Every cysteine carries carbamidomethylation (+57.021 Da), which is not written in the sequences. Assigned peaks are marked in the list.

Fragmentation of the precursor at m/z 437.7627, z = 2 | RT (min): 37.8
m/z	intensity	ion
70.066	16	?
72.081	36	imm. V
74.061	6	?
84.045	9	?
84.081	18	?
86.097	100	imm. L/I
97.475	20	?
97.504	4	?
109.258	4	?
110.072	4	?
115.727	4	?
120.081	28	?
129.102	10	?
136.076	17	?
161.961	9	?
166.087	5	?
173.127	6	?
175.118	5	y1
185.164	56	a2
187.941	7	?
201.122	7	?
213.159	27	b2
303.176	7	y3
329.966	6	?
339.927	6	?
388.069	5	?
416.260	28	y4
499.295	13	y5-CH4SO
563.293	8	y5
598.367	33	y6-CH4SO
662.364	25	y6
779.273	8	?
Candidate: LVVM[Oxidation]LAGR
Estimated confidence: 99%
Close rivals: none found
Formula: C38H71N11O10S | Monoisotopic mass: 873.5106 Da | Backbone bonds with an ion: 5 of 7 | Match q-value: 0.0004 | Measured neutral mass: 873.511 Da | Order not fixed by the main ion series: L1-V2, A6-G7

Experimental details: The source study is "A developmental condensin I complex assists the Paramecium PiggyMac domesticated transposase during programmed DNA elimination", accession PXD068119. Material from Paramecium tetraurelia was analysed. Protease for the digest: trypsin. Which instrument? timsTOF Pro 2.